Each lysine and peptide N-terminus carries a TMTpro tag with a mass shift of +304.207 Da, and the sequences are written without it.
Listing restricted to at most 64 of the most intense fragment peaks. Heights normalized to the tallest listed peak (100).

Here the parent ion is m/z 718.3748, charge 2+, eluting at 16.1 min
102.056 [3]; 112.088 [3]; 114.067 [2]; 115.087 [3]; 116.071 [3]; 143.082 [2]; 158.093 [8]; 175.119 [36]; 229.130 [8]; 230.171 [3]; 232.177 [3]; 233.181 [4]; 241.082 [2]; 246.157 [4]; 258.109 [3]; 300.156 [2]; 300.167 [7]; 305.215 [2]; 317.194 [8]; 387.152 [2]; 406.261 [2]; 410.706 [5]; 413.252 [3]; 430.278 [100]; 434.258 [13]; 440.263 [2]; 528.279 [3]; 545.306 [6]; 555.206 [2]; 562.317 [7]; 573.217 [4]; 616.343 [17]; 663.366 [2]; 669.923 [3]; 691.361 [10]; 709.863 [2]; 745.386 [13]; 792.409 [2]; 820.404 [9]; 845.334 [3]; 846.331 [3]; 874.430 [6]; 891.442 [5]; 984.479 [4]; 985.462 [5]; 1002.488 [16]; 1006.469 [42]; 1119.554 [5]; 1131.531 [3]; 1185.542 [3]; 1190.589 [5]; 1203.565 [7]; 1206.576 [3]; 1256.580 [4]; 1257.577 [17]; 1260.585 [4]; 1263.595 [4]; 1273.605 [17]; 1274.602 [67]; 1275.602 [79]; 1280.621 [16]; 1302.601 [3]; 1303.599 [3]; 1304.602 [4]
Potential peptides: {"EQEEADIAAR": 0.99}
Monoisotopic mass: 1434.7275 Da
Mass error: +5.2 ppm
Matched intensity: 58%
Protein: Sorbin and SH3 domain-containing protein 1 (Sorbs1, Q62417)
Organism: Mus musculus
Order taken from the database: none
Ion assignments:
Imm-E: 102.056
Imm-R-NH3: 112.088
internal AA-CO: 115.087
internal AA: 143.082
y1-NH3: 158.093
y1: 175.119
y2-NH3: 229.130
y2: 246.157
internal QE: 258.109
internal ADI: 300.156
y3-NH3: 300.167
tag ion: 305.215
y3: 317.194
internal QEE: 387.152
a1: 406.261
y4-NH3: 413.252
y4: 430.278
b1: 434.258
y5-NH3: 528.279
y5: 545.306
b2: 562.317
y6: 616.343
a3: 663.366
b3: 691.361
precursor-NH3++: 709.863
y7: 745.386
a4: 792.409
b4: 820.404
y8: 874.430
b5: 891.442
y9-H2O: 984.479
y9-NH3: 985.462
y9: 1002.488
b6: 1006.469
b7: 1119.554
b8: 1190.589

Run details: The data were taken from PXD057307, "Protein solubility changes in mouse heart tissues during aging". Source organism: Mus musculus. The proteins had been digested by trypsin. Recorded with HCD fragmentation (instrument: Q Exactive HF).